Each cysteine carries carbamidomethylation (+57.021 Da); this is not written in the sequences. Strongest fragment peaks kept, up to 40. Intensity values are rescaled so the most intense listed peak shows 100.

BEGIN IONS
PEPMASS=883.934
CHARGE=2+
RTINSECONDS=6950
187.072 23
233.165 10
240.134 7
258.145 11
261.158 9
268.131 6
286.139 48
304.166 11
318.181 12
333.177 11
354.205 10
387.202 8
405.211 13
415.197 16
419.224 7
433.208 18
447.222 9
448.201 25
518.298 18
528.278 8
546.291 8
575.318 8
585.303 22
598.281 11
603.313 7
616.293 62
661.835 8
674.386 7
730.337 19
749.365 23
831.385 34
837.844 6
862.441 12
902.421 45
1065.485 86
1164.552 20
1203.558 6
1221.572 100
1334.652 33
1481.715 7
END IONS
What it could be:
1. EGVFLGVYATNPAN[Deamidated]GEK	high, 95%
Molecular formula: C79H119N19O27 | Matched intensity: 88% | Cleavages seen: 12 of 16 | Observed mass: 1765.853 Da
Marked peaks: b2 = 187.07 | internal FL-CO = 233.17 | a3 = 258.15 | internal FL = 261.16 | b3-H2O = 268.13 | b3 = 286.14 | internal GVF = 304.17 | internal FLG = 318.18 | y3 = 333.18 | a4 = 405.21 | b4-H2O = 415.20 | b4 = 433.21 | y4 = 448.20 | a5 = 518.30 | b5-H2O = 528.28 | b5 = 546.29 | a6 = 575.32 | b6-H2O = 585.30 | y6-H2O = 598.28 | b6 = 603.31 | y6 = 616.29 | y7 = 730.34 | y8 = 831.39 | y9 = 902.42 | y10 = 1065.49 | y11 = 1164.55 | y12-H2O = 1203.56 | y12 = 1221.57 | y13 = 1334.65 | y14 = 1481.72

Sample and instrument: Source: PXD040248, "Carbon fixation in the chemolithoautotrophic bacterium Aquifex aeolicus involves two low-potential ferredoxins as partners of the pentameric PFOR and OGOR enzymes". Sample origin: Aquifex aeolicus. Recorded for this sample: strain: VF5; material: cells; medium: SME mineral medium with thiosulfate under H2/CO2; time: late exponential phase; extract: total protein extract (5% SDS), S-Trap digestion. Cleaved with trypsin. Mass spectrometer: Q Exactive. Fragmentation method: HCD.